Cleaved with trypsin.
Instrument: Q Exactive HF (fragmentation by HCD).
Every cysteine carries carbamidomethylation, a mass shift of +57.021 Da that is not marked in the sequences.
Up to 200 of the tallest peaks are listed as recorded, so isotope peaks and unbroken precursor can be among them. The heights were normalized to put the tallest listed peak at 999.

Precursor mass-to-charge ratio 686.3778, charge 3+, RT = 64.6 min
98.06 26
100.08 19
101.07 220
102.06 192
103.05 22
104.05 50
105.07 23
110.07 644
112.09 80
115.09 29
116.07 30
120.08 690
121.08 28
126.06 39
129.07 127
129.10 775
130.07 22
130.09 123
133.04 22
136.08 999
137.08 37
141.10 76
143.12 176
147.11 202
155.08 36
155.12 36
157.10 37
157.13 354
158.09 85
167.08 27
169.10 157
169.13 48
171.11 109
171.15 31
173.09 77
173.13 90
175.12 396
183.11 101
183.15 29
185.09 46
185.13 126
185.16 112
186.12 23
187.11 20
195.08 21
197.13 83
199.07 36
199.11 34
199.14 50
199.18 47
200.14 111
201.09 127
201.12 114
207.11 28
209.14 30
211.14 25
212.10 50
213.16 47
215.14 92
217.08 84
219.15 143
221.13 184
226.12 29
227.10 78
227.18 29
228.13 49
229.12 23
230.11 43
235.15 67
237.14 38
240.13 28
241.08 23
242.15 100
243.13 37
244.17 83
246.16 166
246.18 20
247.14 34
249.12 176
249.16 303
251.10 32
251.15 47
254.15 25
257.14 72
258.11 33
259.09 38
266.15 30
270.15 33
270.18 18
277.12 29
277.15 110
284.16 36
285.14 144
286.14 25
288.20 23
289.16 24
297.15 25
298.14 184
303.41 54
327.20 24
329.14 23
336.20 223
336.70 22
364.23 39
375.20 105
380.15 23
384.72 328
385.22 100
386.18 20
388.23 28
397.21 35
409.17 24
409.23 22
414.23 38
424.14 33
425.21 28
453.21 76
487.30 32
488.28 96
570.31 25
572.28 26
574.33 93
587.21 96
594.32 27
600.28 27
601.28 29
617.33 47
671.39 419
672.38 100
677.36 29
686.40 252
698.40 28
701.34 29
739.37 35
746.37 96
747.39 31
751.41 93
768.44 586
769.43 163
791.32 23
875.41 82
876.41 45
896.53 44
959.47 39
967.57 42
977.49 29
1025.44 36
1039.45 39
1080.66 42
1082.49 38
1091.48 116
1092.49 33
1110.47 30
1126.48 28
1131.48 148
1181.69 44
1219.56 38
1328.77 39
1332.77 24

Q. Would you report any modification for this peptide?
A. No, none.

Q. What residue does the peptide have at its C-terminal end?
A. R (arginine).

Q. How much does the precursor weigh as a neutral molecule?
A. 2056.112 Da; that is (m/z − 1.00728) times 3.

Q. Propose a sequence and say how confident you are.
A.
1) LYSEVHFTLAKPPSVVNR [0.99]

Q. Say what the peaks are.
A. imm. Y 136.08 | imm. F 120.08 | imm. H 110.07 | y7 768.44 | y6 671.39 | y1 175.12 | y7^2 384.72 | a2 249.16 | y6^2 336.20 | imm. E 102.06 | FT-CO internal 221.13 | FT internal 249.12 | y7 iso1 769.43 | SV-H2O internal 169.10 | HF internal 285.14 | EV-CO internal 201.12 | AK internal 200.14 | b2 277.15 | y7^2 iso1 385.22 | y6 iso1 672.38 | y5 574.33 | y7-NH3 751.41 | TL internal 215.14 | y1-NH3 158.09 | SE internal 217.08 | TL-H2O internal 197.13 | imm. R-NH3 112.09 | SEVH internal 453.21 | VV internal 199.14 | PS internal 185.09 | y11 1181.69 | y8 896.53 | y10 1080.66 | y9 967.57 | y12 1328.77 | b8-H2O 959.47 | VH internal 237.14 | PS-CO internal 157.10 | imm. Y iso1 137.08 | SE-H2O internal 199.07 | y4 487.30 | YS internal 251.10 | VV-CO internal 171.15 | VH-CO internal 209.14 | b8 977.49 | imm. F iso1 121.08 | y3 388.23 | PS-H2O internal 167.08 | PPSVVN internal 594.32 | HF internal iso1 286.14 | y2 289.16 | YSE internal 380.15 | EV internal 229.12 | y6^2 iso1 336.70 | SV internal 187.11 | HFT internal 386.18
Probably mixed in: AIGAEPAEVQSEEEEIEAR, 3+, precursor 686.32. Ions: b2 185.13 | b3 242.15 | y2 246.16 | y3 375.20 | y4 488.28 | y5 617.33 | y6 746.37 | y7 875.41 | y9 1091.48